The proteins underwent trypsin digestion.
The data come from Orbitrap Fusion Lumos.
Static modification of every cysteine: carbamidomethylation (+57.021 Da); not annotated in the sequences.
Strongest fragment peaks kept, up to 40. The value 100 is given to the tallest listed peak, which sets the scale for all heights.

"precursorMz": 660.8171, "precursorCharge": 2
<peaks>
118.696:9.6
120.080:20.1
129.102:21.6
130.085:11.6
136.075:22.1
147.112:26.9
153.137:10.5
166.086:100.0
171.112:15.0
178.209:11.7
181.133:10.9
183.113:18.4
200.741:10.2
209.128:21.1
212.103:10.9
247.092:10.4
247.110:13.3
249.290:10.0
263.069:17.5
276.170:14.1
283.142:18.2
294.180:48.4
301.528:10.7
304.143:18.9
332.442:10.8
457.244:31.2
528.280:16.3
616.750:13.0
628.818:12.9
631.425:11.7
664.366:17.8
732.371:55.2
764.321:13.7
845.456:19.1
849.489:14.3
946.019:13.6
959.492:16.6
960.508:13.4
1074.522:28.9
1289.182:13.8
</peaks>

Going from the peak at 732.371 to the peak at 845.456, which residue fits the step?
Measured gap 113.085 versus residue mass 113.084: a match to leucine or isoleucine (L/I).

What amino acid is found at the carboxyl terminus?
Residue: lysine (K).

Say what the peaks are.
[(147.112, "y1 +K"), (294.180, "y2 +F"), (457.244, "y3 +Y"), (528.280, "y4 +A"), (732.371, "y6 +GF"), (845.456, "y7 +L"), (959.492, "y8 +N"), (1074.522, "y9 +D"), (247.110, "b2 +VM[+15.9949]"), (129.102, "y1-H2O"), (130.085, "y1-NH3"), (276.170, "y2-H2O"), (183.113, "b2-CH4SO"), (628.818, "parent-CH4SO^2"), (120.080, "Imm-F"), (136.075, "Imm-Y")]

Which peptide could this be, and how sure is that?
VM[+15.9949]DNLGFAYFK
Reliability: very strong